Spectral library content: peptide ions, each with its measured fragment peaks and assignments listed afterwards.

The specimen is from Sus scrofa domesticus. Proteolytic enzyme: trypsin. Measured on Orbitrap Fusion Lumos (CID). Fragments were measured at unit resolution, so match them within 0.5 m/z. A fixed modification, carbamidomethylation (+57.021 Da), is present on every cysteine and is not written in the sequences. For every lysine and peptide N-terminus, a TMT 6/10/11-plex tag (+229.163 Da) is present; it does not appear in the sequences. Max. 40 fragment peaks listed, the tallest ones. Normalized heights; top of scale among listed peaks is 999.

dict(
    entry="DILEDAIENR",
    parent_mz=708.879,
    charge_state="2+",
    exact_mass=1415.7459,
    peakList=[
    (289.15, 204, "y2"),
    (345.15, 183, "b1"),
    (376.20, 85),
    (430.14, 56, "a2"),
    (447.20, 67),
    (458.18, 119, "b2"),
    (571.26, 153, "b3"),
    (602.21, 984, "y5"),
    (603.35, 77, "y5 M+1"),
    (658.43, 135),
    (675.53, 62),
    (682.06, 65),
    (686.71, 139),
    (687.75, 81),
    (689.07, 61),
    (690.74, 118),
    (692.90, 140),
    (696.85, 59),
    (700.01, 815, "precursor-H2O^2+"),
    (717.50, 107),
    (795.28, 87),
    (815.25, 999, "b5"),
    (816.05, 165),
    (818.13, 56),
    (830.79, 85),
    (846.26, 116, "y7"),
    (856.55, 61),
    (875.41, 93),
    (886.34, 240, "b6"),
    (959.37, 186, "y8"),
    (999.48, 197, "b7"),
    (1072.51, 207, "y9"),
    (1128.55, 482, "b8"),
    (1187.47, 73),
    (1242.59, 84, "b9"),
    (1258.56, 120),
    (1259.59, 170),
    (1260.56, 88),
    (1261.52, 59),
    (1262.59, 92)
]
)
Match probability: 0.99